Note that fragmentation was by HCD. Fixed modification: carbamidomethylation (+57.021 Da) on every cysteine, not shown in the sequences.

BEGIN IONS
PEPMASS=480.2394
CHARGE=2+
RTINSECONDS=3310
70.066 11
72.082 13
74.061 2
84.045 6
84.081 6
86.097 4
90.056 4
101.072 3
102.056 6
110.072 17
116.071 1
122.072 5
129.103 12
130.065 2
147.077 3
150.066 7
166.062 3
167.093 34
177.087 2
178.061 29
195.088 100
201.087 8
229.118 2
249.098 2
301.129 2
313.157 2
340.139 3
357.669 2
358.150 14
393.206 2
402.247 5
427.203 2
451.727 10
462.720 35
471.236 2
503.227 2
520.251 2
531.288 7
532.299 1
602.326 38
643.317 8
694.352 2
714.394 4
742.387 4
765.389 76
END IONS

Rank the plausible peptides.
GHYAERVGA
Est. probability: 99%
Alternative assignments: none close

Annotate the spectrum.
- 72.082: V immonium
- 84.045: E-H2O immonium
- 90.056: y1
- 102.056: E immonium
- 110.072: H immonium
- 147.077: y2
- 167.093: a2
- 195.088: b2
- 201.087: internal-AE
- 301.129: internal-HY
- 340.139: b3-H2O
- 357.669: b6(2+)
- 358.150: b3
- 402.247: y4
- 427.203: b8-NH3(2+)
- 451.727: y8(2+)
- 471.236: precursor-H2O(2+)
- 520.251: internal-YAER
- 531.288: y5
- 602.326: y6
- 765.389: y7

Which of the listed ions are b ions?
b2, b3 and b6.

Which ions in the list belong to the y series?
y1, y2, y4, y5, y6, y7 and y8.

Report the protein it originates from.
Histone H2AX (H2AX, P16104), residues 38 to 46.